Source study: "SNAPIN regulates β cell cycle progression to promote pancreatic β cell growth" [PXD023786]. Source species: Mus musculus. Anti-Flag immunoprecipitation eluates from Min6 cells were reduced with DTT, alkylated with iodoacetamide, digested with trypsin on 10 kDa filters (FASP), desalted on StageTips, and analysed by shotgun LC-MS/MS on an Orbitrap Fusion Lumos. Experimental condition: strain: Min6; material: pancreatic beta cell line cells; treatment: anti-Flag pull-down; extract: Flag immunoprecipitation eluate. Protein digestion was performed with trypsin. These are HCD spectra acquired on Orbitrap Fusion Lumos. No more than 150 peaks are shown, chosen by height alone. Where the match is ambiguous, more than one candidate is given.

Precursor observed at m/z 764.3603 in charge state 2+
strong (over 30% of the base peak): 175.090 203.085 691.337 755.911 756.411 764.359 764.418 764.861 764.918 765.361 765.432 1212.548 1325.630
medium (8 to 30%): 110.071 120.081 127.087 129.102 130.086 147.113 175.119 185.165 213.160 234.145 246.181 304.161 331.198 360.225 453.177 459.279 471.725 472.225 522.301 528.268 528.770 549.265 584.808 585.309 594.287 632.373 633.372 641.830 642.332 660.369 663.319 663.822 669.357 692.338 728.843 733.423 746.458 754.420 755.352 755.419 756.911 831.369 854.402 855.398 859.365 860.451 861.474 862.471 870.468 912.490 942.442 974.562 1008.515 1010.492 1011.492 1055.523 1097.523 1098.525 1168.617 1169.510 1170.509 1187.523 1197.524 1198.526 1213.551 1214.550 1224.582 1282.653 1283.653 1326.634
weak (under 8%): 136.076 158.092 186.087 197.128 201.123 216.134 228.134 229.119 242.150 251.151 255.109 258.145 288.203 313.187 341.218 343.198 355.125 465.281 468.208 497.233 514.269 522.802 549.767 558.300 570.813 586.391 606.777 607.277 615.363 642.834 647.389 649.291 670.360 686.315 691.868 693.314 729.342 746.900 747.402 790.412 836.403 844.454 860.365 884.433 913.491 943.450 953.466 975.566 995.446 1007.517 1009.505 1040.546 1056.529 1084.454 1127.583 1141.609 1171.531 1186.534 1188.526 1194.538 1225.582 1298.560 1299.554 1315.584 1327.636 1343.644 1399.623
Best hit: not identified